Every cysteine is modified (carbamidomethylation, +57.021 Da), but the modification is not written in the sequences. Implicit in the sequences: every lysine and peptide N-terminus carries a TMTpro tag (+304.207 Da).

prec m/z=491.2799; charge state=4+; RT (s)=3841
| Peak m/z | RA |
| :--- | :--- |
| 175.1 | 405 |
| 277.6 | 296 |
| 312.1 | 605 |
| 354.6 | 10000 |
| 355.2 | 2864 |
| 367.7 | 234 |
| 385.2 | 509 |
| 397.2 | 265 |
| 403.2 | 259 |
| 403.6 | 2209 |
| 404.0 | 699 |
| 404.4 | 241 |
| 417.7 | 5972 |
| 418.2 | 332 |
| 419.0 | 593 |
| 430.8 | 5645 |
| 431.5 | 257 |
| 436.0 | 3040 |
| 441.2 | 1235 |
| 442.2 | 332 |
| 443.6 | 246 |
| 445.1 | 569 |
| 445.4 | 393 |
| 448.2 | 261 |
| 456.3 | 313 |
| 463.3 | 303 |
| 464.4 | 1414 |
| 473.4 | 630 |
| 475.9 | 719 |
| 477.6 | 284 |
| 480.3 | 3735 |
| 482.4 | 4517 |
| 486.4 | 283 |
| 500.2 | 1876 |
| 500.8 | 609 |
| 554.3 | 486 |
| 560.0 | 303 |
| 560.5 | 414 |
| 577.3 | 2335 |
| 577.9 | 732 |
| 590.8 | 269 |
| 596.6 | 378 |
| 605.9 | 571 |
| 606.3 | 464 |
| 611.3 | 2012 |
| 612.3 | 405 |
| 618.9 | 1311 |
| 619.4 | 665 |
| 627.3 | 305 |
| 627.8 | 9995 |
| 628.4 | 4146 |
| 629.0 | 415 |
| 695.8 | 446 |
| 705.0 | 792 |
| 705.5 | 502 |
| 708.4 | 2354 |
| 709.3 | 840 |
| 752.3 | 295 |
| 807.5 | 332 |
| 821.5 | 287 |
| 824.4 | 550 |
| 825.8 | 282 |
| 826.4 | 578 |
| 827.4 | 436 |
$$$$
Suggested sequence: ARPWAIPGTPGLEHR
Match probability: 75%
Could also be: ARPWALPGTPGLEHR (confidence 25%)
The sequence fits with Ile and with Leu.
Annotated peaks (top candidate):
y1 175.1
y2 312.1
y3 441.2
y4 554.3
y5 611.3
y6 708.4
y6++ 354.6
y9++ 482.4
b6++ 500.2
b8++ 577.3
b9++ 627.8
b9-H2O++ 618.9
y3 M+1 442.2
y5 M+1 612.3
y6 M+1 709.3

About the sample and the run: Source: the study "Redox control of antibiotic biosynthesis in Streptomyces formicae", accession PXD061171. This sample is of Streptomyces formicae origin. Experimental condition: material: whole-cell biomass; medium: SFM agar; time: 5 days growth. The protein sample was treated with trypsin for digestion. MS/MS on Orbitrap Eclipse, fragmentation by CID. Low-resolution MS/MS; allow 0.5 m/z on fragment masses.